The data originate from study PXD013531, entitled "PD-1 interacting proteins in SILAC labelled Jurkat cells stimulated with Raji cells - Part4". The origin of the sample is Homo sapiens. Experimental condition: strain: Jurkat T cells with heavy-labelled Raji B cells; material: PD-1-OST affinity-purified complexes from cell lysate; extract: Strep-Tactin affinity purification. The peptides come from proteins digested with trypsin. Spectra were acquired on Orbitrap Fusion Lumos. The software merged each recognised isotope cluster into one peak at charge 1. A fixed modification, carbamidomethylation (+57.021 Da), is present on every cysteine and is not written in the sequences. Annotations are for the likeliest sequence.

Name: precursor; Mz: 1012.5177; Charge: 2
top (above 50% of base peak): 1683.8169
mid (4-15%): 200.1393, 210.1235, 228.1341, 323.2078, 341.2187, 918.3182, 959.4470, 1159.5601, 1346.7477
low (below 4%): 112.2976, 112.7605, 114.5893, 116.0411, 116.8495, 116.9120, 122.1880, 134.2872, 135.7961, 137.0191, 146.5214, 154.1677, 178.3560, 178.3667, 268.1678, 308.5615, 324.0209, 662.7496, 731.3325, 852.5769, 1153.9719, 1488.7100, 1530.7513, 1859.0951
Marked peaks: 731.3325 (y6) | 959.4470 (y8) | 1159.5601 (y10) | 228.1341 (b2) | 341.2187 (b3) | 210.1235 (b2-H2O) | 323.2078 (b3-H2O) | 200.1393 (a2) | 268.1678 (IPG internal)
Leading candidate: QVIPGLEQSLLDMCVGEK(+8)
Conf.: fairly high
Formula: C80[13C]6H146N20[15N]2O29S2; Mass error: -0.0 ppm; Intensity explained: 24%; Cleavages seen: 5 of 17; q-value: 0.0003; From protein: Peptidyl-prolyl cis-trans isomerase FKBP11 (FKBP11, Q9NYL4); Position in protein: 91-108; Observed mass: 2023.021 Da